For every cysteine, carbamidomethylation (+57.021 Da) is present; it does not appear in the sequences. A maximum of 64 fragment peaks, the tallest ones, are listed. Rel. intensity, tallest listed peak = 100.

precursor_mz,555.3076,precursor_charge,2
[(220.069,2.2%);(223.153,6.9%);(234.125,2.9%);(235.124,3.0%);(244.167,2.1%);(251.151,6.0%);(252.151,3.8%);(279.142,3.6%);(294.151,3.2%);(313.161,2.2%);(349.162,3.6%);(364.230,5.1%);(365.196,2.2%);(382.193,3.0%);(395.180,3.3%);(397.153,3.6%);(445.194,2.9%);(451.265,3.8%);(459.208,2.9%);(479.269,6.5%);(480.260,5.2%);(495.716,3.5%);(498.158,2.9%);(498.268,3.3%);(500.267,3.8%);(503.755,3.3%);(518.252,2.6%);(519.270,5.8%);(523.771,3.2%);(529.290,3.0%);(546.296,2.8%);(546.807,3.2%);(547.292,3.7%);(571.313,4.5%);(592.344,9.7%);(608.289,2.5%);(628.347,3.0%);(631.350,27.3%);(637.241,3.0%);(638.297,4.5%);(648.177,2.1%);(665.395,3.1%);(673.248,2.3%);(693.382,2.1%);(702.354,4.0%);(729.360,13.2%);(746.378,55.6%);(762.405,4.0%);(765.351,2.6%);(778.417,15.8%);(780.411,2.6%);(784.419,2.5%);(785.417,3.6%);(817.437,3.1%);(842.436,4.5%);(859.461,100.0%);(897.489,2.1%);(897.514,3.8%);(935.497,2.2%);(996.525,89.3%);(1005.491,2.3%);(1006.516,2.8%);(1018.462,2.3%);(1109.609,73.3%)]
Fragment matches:
631.350 y5
746.378 y6
859.461 y7
996.525 y8
251.151 b2
364.230 b3
479.269 b4
592.344 b5
693.382 b6
935.497 b8
500.267 y4-H2O
729.360 y6-NH3
842.436 y7-NH3
223.153 a2
451.265 a4
665.395 a6
546.296 p-H2O^2+
1109.609 p
Peptide: LHLDITQNR, 99%
Mods: none
Theoretical neutral mass: 1108.5989 Da
Matched intensity: 72%
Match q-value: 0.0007
Protein match: Uncharacterized protein (SAMN05444388_11390, A0A1M5UBV6)
Protein positions: 69-77
Termini: one end was not made by the enzyme
Order not fixed by the main ion series: Q7-N8

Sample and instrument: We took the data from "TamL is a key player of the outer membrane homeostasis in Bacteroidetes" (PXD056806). The analysed material came from Flavobacterium johnsoniae. The digesting enzyme was trypsin. Spectra from timsTOF Pro.